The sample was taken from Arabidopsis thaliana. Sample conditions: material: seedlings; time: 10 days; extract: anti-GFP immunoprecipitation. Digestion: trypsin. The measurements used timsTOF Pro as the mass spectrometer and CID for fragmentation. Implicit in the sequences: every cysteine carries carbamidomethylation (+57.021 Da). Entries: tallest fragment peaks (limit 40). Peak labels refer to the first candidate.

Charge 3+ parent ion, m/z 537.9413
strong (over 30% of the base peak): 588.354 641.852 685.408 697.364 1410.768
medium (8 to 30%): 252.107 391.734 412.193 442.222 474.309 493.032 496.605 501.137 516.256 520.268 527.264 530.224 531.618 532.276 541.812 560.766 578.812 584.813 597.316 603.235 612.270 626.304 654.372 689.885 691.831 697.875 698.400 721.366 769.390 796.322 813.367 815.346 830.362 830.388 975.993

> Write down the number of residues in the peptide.
It contains 15 residues.

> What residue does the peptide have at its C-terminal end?
R, that is, arginine.

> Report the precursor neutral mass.
1610.802 Da, found by subtracting 1.00728 from the m/z and multiplying the difference by 3.

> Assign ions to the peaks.
y(7)++ at 391.734, y(4) at 474.309, b(5) at 530.224, prec-NH3+++ at 532.276, y(10)++ at 541.812, b(11)-H2O++ at 560.766, y(5) at 588.354, y(11)-H2O++ at 597.316, b(12)++ at 626.304, y(12)++ at 641.852, y(6) at 685.408, y(13)-NH3++ at 697.364, b(8) at 830.362, y(13) at 1410.768

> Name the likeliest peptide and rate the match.
* SNQAEKDGPPNISVR, 0.99

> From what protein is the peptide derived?
Peroxidase 66 (PER66, Q9LT91), residues 84 to 98; the same sequence is also encoded elsewhere (other genes: 2).

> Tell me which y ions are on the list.
y4, y5, y6, y7, y10, y12 and y13.

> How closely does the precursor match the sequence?
The calculated m/z is 537.9410, so the error is +0.5 ppm.